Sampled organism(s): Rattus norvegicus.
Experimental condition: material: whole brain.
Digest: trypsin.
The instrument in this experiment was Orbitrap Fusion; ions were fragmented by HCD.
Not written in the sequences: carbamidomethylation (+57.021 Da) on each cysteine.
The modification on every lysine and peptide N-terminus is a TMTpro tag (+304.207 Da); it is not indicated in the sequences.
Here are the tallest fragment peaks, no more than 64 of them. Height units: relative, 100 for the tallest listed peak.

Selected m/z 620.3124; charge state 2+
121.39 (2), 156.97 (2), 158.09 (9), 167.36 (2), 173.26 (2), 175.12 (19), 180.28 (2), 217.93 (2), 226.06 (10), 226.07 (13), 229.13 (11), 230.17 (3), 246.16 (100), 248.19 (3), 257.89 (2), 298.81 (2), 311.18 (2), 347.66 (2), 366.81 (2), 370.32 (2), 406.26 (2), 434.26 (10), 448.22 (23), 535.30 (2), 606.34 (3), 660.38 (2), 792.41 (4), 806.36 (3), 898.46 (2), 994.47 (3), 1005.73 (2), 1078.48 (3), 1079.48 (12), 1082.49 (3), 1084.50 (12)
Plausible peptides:
1. ETAADSDAR	80%
Ions assigned: [(158.09, "y1-NH3"), (175.12, "y1"), (229.13, "y2-NH3"), (246.16, "y2"), (406.26, "a1"), (434.26, "b1"), (448.22, "y4"), (535.30, "b2"), (606.34, "b3"), (792.41, "b5"), (806.36, "y8"), (994.47, "b7")]